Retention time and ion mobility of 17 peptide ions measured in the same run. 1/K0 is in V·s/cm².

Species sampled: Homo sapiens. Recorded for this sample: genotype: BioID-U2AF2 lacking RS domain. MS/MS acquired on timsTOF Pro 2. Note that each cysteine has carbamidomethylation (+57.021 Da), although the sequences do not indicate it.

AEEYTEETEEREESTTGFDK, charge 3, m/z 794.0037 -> 1/K0 0.985, RT 45.7 min
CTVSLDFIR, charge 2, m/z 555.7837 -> 1/K0 0.903, RT 70.2 min
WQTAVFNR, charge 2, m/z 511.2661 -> 1/K0 0.864, RT 52.9 min
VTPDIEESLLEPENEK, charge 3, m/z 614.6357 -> 1/K0 0.940, RT 72.7 min
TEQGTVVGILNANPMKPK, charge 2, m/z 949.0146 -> 1/K0 1.254, RT 66.7 min
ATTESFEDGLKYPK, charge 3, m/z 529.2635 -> 1/K0 0.864, RT 53.0 min
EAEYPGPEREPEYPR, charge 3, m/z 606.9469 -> 1/K0 0.871, RT 43.5 min
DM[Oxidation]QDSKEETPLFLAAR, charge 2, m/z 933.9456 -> 1/K0 1.146, RT 62.3 min
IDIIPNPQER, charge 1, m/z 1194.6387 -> 1/K0 1.422, RT 59.7 min
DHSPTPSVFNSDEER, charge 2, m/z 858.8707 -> 1/K0 1.082, RT 44.6 min
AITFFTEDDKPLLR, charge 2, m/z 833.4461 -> 1/K0 1.139, RT 74.8 min
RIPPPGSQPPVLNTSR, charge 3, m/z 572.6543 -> 1/K0 0.817, RT 46.1 min
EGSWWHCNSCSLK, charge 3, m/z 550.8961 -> 1/K0 0.822, RT 49.3 min
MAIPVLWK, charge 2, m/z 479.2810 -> 1/K0 0.831, RT 80.2 min
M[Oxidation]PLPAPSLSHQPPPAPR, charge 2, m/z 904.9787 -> 1/K0 1.143, RT 51.7 min
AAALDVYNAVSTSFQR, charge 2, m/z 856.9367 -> 1/K0 1.098, RT 78.0 min
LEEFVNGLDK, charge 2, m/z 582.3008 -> 1/K0 0.925, RT 58.5 min